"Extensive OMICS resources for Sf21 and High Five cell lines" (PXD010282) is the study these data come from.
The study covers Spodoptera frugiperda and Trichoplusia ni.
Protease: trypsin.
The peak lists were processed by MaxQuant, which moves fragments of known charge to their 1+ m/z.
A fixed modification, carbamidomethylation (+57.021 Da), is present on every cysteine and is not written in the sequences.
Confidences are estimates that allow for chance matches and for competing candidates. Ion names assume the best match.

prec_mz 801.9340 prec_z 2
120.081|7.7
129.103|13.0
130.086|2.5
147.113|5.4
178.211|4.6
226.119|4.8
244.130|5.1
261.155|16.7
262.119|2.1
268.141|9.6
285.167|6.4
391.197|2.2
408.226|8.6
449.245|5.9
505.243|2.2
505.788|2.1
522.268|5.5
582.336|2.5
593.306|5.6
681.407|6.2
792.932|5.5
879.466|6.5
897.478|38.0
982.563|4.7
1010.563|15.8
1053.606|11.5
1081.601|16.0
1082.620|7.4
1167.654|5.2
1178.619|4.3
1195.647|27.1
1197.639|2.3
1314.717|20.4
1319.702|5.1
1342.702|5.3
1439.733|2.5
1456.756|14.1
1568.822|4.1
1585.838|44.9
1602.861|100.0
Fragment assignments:
147.11 y1 +K
261.16 y2 +N
408.23 y3 +F
522.27 y4 +N
593.31 y5 +A
285.17 b2 +QR
582.34 b5 +PTV
681.41 b6 +V
897.48 b8 +SE
449.25 b8(2+)
1010.56 b9 +I
505.79 b9(2+)
1081.60 b10 +A
1195.65 b11 +N
1342.70 b12 +F
1456.76 b13 +N
129.10 y1-18
130.09 y1-17
244.13 y2-17
391.20 y3-17
505.24 y4-17
268.14 b2-17
879.47 b8-18
1178.62 b11-17
1439.73 b13-17
982.56 a9
1053.61 a10
1167.65 a11
1314.72 a12
792.93 precursor-18(2+)
1602.86 precursor
262.12 int(NF)
120.08 imm(F)
Plausible peptides:
1) QRPTVVSEIANFNK: 0.98
Modifications: none
Elemental formula: C70H115N21O22
Calculated mass: 1601.8526 Da
Precursor mass error: +0.6 ppm
Share of listed intensity explained: 84%
Cleavages seen: 9 of 13
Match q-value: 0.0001
Precursor neutral mass: 1601.853 Da
Order not shown by the fragments: Q1-R2, P3-V5, S7-E8